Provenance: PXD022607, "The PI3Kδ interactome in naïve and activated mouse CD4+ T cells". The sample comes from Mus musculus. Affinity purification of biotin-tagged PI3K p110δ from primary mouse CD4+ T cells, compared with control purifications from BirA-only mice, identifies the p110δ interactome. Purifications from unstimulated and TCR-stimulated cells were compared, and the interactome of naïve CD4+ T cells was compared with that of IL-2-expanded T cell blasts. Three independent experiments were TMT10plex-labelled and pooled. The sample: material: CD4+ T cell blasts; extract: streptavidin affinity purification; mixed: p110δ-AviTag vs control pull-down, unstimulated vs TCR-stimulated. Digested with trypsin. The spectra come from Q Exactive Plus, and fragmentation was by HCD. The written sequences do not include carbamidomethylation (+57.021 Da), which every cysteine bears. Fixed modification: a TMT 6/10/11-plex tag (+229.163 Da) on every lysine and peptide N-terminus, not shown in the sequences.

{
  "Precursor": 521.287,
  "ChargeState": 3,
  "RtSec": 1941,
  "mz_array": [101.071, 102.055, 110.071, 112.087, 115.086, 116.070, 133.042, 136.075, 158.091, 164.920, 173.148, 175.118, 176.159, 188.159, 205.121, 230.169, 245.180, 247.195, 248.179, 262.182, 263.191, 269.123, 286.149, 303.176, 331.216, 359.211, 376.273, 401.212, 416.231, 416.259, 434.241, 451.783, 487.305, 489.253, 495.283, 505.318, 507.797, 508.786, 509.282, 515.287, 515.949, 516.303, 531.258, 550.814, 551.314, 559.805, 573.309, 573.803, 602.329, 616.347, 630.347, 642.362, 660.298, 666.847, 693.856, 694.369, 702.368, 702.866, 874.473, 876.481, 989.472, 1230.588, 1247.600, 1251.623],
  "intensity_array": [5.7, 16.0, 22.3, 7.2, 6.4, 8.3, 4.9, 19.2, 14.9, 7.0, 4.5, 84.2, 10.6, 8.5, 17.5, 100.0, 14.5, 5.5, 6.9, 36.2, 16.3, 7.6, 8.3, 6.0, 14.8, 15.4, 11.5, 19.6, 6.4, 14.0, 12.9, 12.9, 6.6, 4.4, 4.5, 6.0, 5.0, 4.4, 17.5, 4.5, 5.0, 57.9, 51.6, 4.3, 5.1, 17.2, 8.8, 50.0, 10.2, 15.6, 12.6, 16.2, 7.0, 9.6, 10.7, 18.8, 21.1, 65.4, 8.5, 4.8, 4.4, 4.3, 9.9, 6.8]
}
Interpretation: EGN(deam)EKEIQR 99%
Modifications: deamidation on N3 | Formula: C60[13C]8H114N16[15N]2O23 | Share of listed intensity explained: 54% | Cleavages seen: 8 of 8 | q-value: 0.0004 | Measured neutral mass: 1560.839 Da | Stretches of unproven order: none
Fragment ions: 175.12 [y_1], 303.18 [y_2], 416.26 [y_3], 451.78 [y_5^2], 516.30 [y_6^2], 602.33 [y_8^2], 359.21 [b_1], 416.23 [b_2], 531.26 [b_3], 660.30 [b_4], 509.28 [b_5^2], 573.80 [b_6^2], 630.35 [b_7^2], 694.37 [b_8^2], 158.09 [y_1-17], 286.15 [y_2-17], 331.22 [a_1], 515.29 [parent-18^3], 487.31 [int(EK)], 616.35 [int(EKE)], 101.07 [Imm-Q], 102.06 [Imm-E], 112.09 [Imm-R-17], 230.17 [tag ion]